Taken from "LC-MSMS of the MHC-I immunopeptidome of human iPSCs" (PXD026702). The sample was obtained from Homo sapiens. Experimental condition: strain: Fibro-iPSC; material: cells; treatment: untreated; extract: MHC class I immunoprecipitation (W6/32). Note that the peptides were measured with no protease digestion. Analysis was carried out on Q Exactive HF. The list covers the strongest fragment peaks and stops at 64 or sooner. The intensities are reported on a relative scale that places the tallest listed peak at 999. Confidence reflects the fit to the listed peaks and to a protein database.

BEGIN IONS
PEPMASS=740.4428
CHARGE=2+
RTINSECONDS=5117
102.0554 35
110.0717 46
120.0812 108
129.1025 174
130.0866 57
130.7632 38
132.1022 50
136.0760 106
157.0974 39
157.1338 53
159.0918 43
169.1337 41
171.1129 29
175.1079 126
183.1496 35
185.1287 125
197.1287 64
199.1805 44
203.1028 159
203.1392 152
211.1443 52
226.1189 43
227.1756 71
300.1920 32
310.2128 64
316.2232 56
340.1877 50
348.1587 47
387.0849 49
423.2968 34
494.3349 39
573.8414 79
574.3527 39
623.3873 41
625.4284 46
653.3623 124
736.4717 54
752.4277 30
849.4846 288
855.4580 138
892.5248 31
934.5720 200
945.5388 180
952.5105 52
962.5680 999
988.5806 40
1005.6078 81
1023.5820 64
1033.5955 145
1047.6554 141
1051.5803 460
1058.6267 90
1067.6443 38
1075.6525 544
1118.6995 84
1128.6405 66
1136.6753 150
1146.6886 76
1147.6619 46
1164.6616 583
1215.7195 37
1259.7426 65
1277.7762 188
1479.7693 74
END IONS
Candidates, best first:
- TTPLEKNAPVLLAL (99%)
PTMs: none | Molecular formula: C68H118N16O20 | Calculated mass: 1478.8708 Da | Share of listed intensity explained: 38% | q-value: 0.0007 | Protein: Glucose-6-phosphate isomerase (GPI, P06744) | Observed mass: 1478.871 Da | Residues the ladder does not order: P3-L4, E5-A8
Peak identities: 102.06 [imm. E], 132.10 [y1], 175.11 [a2], 185.13 [y2-H2O], 203.10 [b2], 203.14 [y2], 310.21 [int. PVL], 316.22 [y3], 340.19 [int. PLE], 423.30 [int. PVLL], 494.33 [int. PVLLA], 625.43 [y6], 653.36 [int. PLEKNA], 855.46 [b8], 952.51 [b9], 1023.58 [a10], 1051.58 [b10], 1067.64 [y10], 1136.68 [a11], 1164.66 [b11], 1259.74 [b12-H2O], 1277.78 [y12]